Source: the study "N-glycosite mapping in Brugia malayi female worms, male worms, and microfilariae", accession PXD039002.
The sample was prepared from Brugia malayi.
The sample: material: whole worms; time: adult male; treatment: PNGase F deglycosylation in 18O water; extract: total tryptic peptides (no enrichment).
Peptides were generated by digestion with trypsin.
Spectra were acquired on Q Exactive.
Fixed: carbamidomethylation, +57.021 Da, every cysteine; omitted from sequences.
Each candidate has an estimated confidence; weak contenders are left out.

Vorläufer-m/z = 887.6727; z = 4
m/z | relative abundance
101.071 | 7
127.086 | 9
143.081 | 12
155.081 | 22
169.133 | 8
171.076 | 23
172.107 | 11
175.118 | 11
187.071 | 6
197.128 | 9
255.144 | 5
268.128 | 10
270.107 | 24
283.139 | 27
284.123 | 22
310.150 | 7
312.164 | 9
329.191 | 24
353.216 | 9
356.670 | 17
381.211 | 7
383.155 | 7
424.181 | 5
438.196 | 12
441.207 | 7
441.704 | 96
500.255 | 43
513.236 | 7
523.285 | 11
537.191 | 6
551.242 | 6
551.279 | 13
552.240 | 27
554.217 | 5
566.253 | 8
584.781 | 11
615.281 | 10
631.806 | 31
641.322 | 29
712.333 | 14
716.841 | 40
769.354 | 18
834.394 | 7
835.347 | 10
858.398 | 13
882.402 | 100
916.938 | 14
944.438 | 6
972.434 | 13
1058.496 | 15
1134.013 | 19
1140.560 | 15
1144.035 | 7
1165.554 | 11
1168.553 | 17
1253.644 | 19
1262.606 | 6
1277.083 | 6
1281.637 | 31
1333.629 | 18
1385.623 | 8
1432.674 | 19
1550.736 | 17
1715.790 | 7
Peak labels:
mz,ion
882.402,y9
441.704,y9²⁺
500.255,y5
716.841,y15²⁺
1281.637,b13
631.806,y13²⁺
641.322,b13²⁺
283.139,PGQ internal
552.240,PGDPGQ internal
270.107,PGD internal
329.191,y3
171.076,P[+15.9949]G internal
284.123,PGE internal
155.081,PG internal
1432.674,y15
1134.013,y24²⁺
1253.644,a13
769.354,y8
1333.629,b28²⁺
1550.736,b16
1168.553,b12
356.670,y7²⁺
1140.560,a12
1058.496,b22²⁺
712.333,y7
916.938,b19²⁺
858.398,y18²⁺
972.434,b10
551.279,P[+15.9949]GPP[+15.9949]GL internal
143.081,P[+15.9949]G-CO internal
438.196,P[+15.9949]GPP[+15.9949]G internal
584.781,b12²⁺
1165.554,y12
175.118,y1
268.128,P[+15.9949]GP internal
615.281,y6
197.128,PV internal
127.086,PG-CO internal
312.164,y3-NH3
169.133,PV-CO internal
566.253,PGQPGE internal
101.071,immonium Q
1715.790,y18
383.155,P[+15.9949]GPD internal
381.211,PP[+15.9949]GL internal
513.236,b5
944.438,a10
187.071,b2
1277.083,b27²⁺
1262.606,y13
551.242,PGEP[+15.9949]GP internal
424.181,PGDPG internal
554.217,P[+15.9949]GPDGN internal
Putative peptide: GEP[+15.9949]GRP[+15.9949]ASSTPVLPGDPGQPGEP[+15.9949]GPP[+15.9949]GLP[+15.9949]GPDGNPGR 40%
Precursor neutral mass: 3546.662 Da